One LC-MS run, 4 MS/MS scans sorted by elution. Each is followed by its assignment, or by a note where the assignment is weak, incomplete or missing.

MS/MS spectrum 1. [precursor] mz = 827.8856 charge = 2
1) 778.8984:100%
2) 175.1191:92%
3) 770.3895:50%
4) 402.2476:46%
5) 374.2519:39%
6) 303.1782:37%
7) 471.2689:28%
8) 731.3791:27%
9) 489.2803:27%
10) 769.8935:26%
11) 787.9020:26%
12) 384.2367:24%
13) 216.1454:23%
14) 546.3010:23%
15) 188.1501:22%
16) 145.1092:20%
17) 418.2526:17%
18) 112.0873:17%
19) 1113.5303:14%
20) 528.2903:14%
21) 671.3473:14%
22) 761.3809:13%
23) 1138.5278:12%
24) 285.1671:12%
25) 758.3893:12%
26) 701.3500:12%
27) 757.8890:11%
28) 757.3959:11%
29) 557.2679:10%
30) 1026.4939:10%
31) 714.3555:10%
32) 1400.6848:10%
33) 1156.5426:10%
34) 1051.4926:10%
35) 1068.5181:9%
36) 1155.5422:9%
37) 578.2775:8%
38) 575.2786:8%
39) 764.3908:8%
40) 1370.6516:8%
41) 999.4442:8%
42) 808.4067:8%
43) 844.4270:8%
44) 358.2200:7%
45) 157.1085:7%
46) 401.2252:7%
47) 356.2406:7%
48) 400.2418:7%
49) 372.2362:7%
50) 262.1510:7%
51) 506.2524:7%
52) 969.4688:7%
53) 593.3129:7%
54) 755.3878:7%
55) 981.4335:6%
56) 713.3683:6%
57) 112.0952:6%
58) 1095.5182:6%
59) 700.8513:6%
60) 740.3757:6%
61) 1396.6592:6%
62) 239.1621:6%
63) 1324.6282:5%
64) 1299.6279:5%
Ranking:
* [iTRAQ4plex]-ASVSGPNS[Phospho]PSESRR (98%)
Molecular formula: C60[13C]3H108N22[15N]O27P; Protein: Probable E3 ubiquitin-protein ligase MID2 (Mid2, Q9QUS6)
Interpreted peaks:
1) 778.8984:100% "prec-H3PO4++"
2) 175.1191:92% "y1+"
3) 770.3895:50% "unknown"
4) 402.2476:46% "b3+"
5) 374.2519:39% "a3+"
6) 303.1782:37% "b2+"
7) 471.2689:28% "b4-H2O+"
8) 731.3791:27% "y6+"
9) 489.2803:27% "b4+"
10) 769.8935:26% "unknown"
11) 787.9020:26% "unknown"
12) 384.2367:24% "b3-H2O+"
13) 216.1454:23% "b1+"
14) 546.3010:23% "b5+"
15) 188.1501:22% "a1+"
16) 145.1092:20% "whole tag"
17) 418.2526:17% "y3+"
18) 112.0873:17% "imm. R-NH3"
19) 1113.5303:14% "unknown"
20) 528.2903:14% "b5-H2O+"
21) 671.3473:14% "unknown"
22) 761.3809:13% "unknown"
23) 1138.5278:12% "unknown"
24) 285.1671:12% "b2-H2O+"
25) 758.3893:12% "unknown"
26) 701.3500:12% "unknown"
27) 757.8890:11% "unknown"
28) 757.3959:11% "b7+"
29) 557.2679:10% "internal PSESR"
30) 1026.4939:10% "unknown"
31) 714.3555:10% "y6-NH3+"
32) 1400.6848:10% "unknown"
33) 1156.5426:10% "y11-H3PO4+ 13C"
34) 1051.4926:10% "unknown"
35) 1068.5181:9% "y10-H3PO4+"
36) 1155.5422:9% "y11-H3PO4+"
37) 578.2775:8% "y11-H3PO4++"
38) 575.2786:8% "unknown"
39) 764.3908:8% "unknown"
40) 1370.6516:8% "unknown"
41) 999.4442:8% "unknown"
42) 808.4067:8% "unknown"
43) 844.4270:8% "unknown"
44) 358.2200:7% "unknown"
45) 157.1085:7% "y1-H2O+"
46) 401.2252:7% "y3-NH3+"
47) 356.2406:7% "unknown"
48) 400.2418:7% "y3-H2O+"
49) 372.2362:7% "unknown"
50) 262.1510:7% "unknown"
51) 506.2524:7% "y9-H3PO4++"
52) 969.4688:7% "unknown"
53) 593.3129:7% "unknown"
54) 755.3878:7% "unknown"
55) 981.4335:6% "unknown"
56) 713.3683:6% "y6-H2O+"
57) 112.0952:6% "unknown"
58) 1095.5182:6% "unknown"
59) 700.8513:6% "unknown"
60) 740.3757:6% "b7-NH3+"
61) 1396.6592:6% "unknown"
62) 239.1621:6% "unknown"
63) 1324.6282:5% "unknown"
64) 1299.6279:5% "unknown"

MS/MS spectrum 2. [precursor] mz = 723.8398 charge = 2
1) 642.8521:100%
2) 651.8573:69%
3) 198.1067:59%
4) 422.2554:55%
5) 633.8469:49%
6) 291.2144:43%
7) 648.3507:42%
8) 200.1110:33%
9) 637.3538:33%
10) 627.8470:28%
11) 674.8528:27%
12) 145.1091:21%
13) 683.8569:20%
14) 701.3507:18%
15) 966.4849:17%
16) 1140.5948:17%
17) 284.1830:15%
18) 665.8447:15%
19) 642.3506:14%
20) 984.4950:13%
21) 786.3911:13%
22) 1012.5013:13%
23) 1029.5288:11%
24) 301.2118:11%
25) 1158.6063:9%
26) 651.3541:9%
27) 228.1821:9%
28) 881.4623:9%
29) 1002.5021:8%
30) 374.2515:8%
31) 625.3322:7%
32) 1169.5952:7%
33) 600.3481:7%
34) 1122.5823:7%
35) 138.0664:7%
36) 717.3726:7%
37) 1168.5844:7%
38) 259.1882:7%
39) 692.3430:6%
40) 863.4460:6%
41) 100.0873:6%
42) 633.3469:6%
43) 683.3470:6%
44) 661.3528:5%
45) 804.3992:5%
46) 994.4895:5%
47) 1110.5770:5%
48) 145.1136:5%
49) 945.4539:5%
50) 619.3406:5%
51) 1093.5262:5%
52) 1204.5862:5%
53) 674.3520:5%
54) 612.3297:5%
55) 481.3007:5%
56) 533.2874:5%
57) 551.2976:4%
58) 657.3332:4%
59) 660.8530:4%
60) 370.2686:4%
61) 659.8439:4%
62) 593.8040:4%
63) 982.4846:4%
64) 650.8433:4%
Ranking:
* [iTRAQ4plex]-RPM[Oxidation]SS[Phospho]PEMK[iTRAQ4plex] (85%)
* [iTRAQ4plex]-RPM[Oxidation]S[Phospho]SPEMK[iTRAQ4plex] (10%)
The doubt is over which residue is modified.
Molecular formula: C51[13C]6H100N15[15N]2O20PS2; Protein: Host cell factor 1 (Hcfc1, Q61191)
Interpreted peaks, taking the likeliest candidate:
1) 642.8521:100% "unknown"
2) 651.8573:69% "unknown"
3) 198.1067:59% "unknown"
4) 422.2554:55% "y2+"
5) 633.8469:49% "unknown"
6) 291.2144:43% "y1+"
7) 648.3507:42% "y4+"
8) 200.1110:33% "unknown"
9) 637.3538:33% "unknown"
10) 627.8470:28% "unknown"
11) 674.8528:27% "prec-H3PO4++"
12) 145.1091:21% "whole tag"
13) 683.8569:20% "unknown"
14) 701.3507:18% "b5-H3PO4+"
15) 966.4849:17% "unknown"
16) 1140.5948:17% "unknown"
17) 284.1830:15% "unknown"
18) 665.8447:15% "unknown"
19) 642.3506:14% "unknown"
20) 984.4950:13% "unknown"
21) 786.3911:13% "unknown"
22) 1012.5013:13% "unknown"
23) 1029.5288:11% "unknown"
24) 301.2118:11% "b1+"
25) 1158.6063:9% "unknown"
26) 651.3541:9% "unknown"
27) 228.1821:9% "unknown"
28) 881.4623:9% "unknown"
29) 1002.5021:8% "unknown"
30) 374.2515:8% "unknown"
31) 625.3322:7% "unknown"
32) 1169.5952:7% "unknown"
33) 600.3481:7% "unknown"
34) 1122.5823:7% "unknown"
35) 138.0664:7% "unknown"
36) 717.3726:7% "y5-H3PO4+"
37) 1168.5844:7% "unknown"
38) 259.1882:7% "unknown"
39) 692.3430:6% "unknown"
40) 863.4460:6% "unknown"
41) 100.0873:6% "unknown"
42) 633.3469:6% "unknown"
43) 683.3470:6% "unknown"
44) 661.3528:5% "unknown"
45) 804.3992:5% "y6-H3PO4+"
46) 994.4895:5% "unknown"
47) 1110.5770:5% "unknown"
48) 145.1136:5% "unknown"
49) 945.4539:5% "unknown"
50) 619.3406:5% "unknown"
51) 1093.5262:5% "unknown"
52) 1204.5862:5% "unknown"
53) 674.3520:5% "unknown"
54) 612.3297:5% "unknown"
55) 481.3007:5% "b3-CH4SO+"
56) 533.2874:5% "y3-H2O+"
57) 551.2976:4% "y3+"
58) 657.3332:4% "unknown"
59) 660.8530:4% "unknown"
60) 370.2686:4% "a2+"
61) 659.8439:4% "unknown"
62) 593.8040:4% "unknown"
63) 982.4846:4% "unknown"
64) 650.8433:4% "unknown"

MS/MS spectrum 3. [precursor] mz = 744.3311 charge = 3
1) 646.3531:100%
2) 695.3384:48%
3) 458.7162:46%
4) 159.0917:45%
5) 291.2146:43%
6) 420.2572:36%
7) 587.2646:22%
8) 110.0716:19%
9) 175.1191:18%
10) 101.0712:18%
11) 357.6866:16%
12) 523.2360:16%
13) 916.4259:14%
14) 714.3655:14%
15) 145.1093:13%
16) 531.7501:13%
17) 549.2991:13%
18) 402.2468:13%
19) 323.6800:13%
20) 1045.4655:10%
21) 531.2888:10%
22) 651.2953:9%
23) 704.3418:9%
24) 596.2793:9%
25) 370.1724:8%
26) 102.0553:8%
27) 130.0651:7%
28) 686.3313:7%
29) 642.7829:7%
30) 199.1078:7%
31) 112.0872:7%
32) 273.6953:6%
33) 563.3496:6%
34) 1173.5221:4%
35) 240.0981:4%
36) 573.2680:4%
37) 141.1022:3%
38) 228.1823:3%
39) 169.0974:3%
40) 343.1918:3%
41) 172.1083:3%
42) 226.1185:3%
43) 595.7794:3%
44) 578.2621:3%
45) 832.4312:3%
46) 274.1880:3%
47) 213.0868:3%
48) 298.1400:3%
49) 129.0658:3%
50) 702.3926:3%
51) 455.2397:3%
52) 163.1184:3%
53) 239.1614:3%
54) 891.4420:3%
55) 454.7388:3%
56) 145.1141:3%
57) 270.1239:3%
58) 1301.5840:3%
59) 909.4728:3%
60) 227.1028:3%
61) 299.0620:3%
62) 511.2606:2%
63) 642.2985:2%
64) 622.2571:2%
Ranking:
* [iTRAQ4plex]-GRTAS[Phospho]DSDEQQWPEEK[iTRAQ4plex] (75%)
* [iTRAQ4plex]-GRT[Phospho]ASDSDEQQWPEEK[iTRAQ4plex] (20%)
The doubt is over which residue is modified.
Protein: Sister chromatid cohesion protein PDS5 homolog B (Pds5b, Q4VA53)
Interpreted peaks, taking the likeliest candidate:
1) 646.3531:100% "y4+"
2) 695.3384:48% "unknown"
3) 458.7162:46% "b8-H3PO4++"
4) 159.0917:45% "imm. W"
5) 291.2146:43% "y1+"
6) 420.2572:36% "y2+"
7) 587.2646:22% "b10-H3PO4++"
8) 110.0716:19% "unknown"
9) 175.1191:18% "unknown"
10) 101.0712:18% "imm. Q"
11) 357.6866:16% "b6-H3PO4++"
12) 523.2360:16% "b9-H3PO4++"
13) 916.4259:14% "b8-H3PO4+"
14) 714.3655:14% "b6-H3PO4+"
15) 145.1093:13% "whole tag"
16) 531.7501:13% "unknown"
17) 549.2991:13% "y3+"
18) 402.2468:13% "y2-H2O+"
19) 323.6800:13% "y4++"
20) 1045.4655:10% "b9-H3PO4+"
21) 531.2888:10% "y3-H2O+"
22) 651.2953:9% "b11-H3PO4++"
23) 704.3418:9% "unknown"
24) 596.2793:9% "unknown"
25) 370.1724:8% "unknown"
26) 102.0553:8% "imm. E"
27) 130.0651:7% "unknown"
28) 686.3313:7% "unknown"
29) 642.7829:7% "unknown"
30) 199.1078:7% "internal PE-CO"
31) 112.0872:7% "imm. R-NH3"
32) 273.6953:6% "unknown"
33) 563.3496:6% "unknown"
34) 1173.5221:4% "b10-H3PO4+"
35) 240.0981:4% "unknown"
36) 573.2680:4% "unknown"
37) 141.1022:3% "unknown"
38) 228.1823:3% "unknown"
39) 169.0974:3% "unknown"
40) 343.1918:3% "unknown"
41) 172.1083:3% "unknown"
42) 226.1185:3% "unknown"
43) 595.7794:3% "unknown"
44) 578.2621:3% "unknown"
45) 832.4312:3% "y5+"
46) 274.1880:3% "y1-NH3+"
47) 213.0868:3% "unknown"
48) 298.1400:3% "unknown"
49) 129.0658:3% "unknown"
50) 702.3926:3% "unknown"
51) 455.2397:3% "unknown"
52) 163.1184:3% "unknown"
53) 239.1614:3% "unknown"
54) 891.4420:3% "unknown"
55) 454.7388:3% "unknown"
56) 145.1141:3% "unknown"
57) 270.1239:3% "unknown"
58) 1301.5840:3% "b11-H3PO4+"
59) 909.4728:3% "unknown"
60) 227.1028:3% "internal PE"
61) 299.0620:3% "unknown"
62) 511.2606:2% "unknown"
63) 642.2985:2% "unknown"
64) 622.2571:2% "unknown"

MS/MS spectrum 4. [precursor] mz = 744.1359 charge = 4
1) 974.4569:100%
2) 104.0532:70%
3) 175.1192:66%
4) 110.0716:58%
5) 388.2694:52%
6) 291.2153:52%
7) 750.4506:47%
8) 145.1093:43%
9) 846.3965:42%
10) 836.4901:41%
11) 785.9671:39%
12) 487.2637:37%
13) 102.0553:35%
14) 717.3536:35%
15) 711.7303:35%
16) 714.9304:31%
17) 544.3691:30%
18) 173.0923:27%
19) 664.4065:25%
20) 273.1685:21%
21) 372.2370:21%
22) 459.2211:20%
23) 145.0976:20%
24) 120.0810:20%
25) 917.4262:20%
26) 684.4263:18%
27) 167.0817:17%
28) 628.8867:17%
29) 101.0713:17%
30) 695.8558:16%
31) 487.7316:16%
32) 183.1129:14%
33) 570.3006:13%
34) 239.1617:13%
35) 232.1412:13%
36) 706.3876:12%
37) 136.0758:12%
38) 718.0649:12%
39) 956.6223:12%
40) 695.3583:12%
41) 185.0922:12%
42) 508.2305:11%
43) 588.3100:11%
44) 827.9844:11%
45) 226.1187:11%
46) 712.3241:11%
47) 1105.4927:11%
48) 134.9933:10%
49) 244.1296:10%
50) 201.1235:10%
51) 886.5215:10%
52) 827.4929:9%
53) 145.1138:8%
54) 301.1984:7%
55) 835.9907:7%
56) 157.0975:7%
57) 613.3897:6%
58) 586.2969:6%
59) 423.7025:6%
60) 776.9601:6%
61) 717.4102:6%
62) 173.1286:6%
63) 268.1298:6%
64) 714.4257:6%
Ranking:
* [iTRAQ4plex]-QVDTEEAGMVTAATASNVK[iTRAQ4plex]AS[Phospho]PK[iTRAQ4plex]R (99%)
Molecular formula: C113[13C]9H210N34[15N]3O44PS; Protein: PC4 and SFRS1-interacting protein (Psip1, Q99JF8)
Interpreted peaks:
1) 974.4569:100% "b8+"
2) 104.0532:70% "imm. M"
3) 175.1192:66% "y1+"
4) 110.0716:58% "unknown"
5) 388.2694:52% "unknown"
6) 291.2153:52% "unknown"
7) 750.4506:47% "y12-H3PO4++"
8) 145.1093:43% "whole tag"
9) 846.3965:42% "b6+"
10) 836.4901:41% "y14-H3PO4++"
11) 785.9671:39% "y13-H3PO4++"
12) 487.2637:37% "b3+"
13) 102.0553:35% "imm. E"
14) 717.3536:35% "b5+"
15) 711.7303:35% "unknown"
16) 714.9304:31% "y11-H3PO4++"
17) 544.3691:30% "y3+"
18) 173.0923:27% "internal TA"
19) 664.4065:25% "y10-H3PO4++"
20) 273.1685:21% "b1+"
21) 372.2370:21% "b2+"
22) 459.2211:20% "unknown"
23) 145.0976:20% "internal TA-CO"
24) 120.0810:20% "unknown"
25) 917.4262:20% "b7+"
26) 684.4263:18% "y5-H3PO4+"
27) 167.0817:17% "unknown"
28) 628.8867:17% "y9-H3PO4++"
29) 101.0713:17% "imm. Q"
30) 695.8558:16% "unknown"
31) 487.7316:16% "unknown"
32) 183.1129:14% "internal VT-H2O"
33) 570.3006:13% "b4-H2O+"
34) 239.1617:13% "unknown"
35) 232.1412:13% "unknown"
36) 706.3876:12% "unknown"
37) 136.0758:12% "unknown"
38) 718.0649:12% "unknown"
39) 956.6223:12% "y6-H3PO4+"
40) 695.3583:12% "unknown"
41) 185.0922:12% "unknown"
42) 508.2305:11% "unknown"
43) 588.3100:11% "b4+"
44) 827.9844:11% "unknown"
45) 226.1187:11% "internal TAA-H2O"
46) 712.3241:11% "unknown"
47) 1105.4927:11% "b9+"
48) 134.9933:10% "unknown"
49) 244.1296:10% "internal TAA"
50) 201.1235:10% "internal VT"
51) 886.5215:10% "unknown"
52) 827.4929:9% "unknown"
53) 145.1138:8% "unknown"
54) 301.1984:7% "unknown"
55) 835.9907:7% "unknown"
56) 157.0975:7% "unknown"
57) 613.3897:6% "y4-H3PO4+"
58) 586.2969:6% "unknown"
59) 423.7025:6% "unknown"
60) 776.9601:6% "unknown"
61) 717.4102:6% "unknown"
62) 173.1286:6% "internal VT-CO"
63) 268.1298:6% "unknown"
64) 714.4257:6% "unknown"

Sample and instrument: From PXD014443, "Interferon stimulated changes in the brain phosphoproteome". The origin of the sample is Mus musculus. Urea/thiourea lysis, reduction/alkylation, trypsin digestion, 4-plex iTRAQ labelling, phosphopeptide enrichment into single, multi and non-phosphorylated pools, offline HILIC fractionation (10 fractions), DDA on Q Exactive Plus. Experimental condition: material: primary astrocytes; extract: singly phosphorylated peptides; fraction: 2. The proteins underwent trypsin digestion.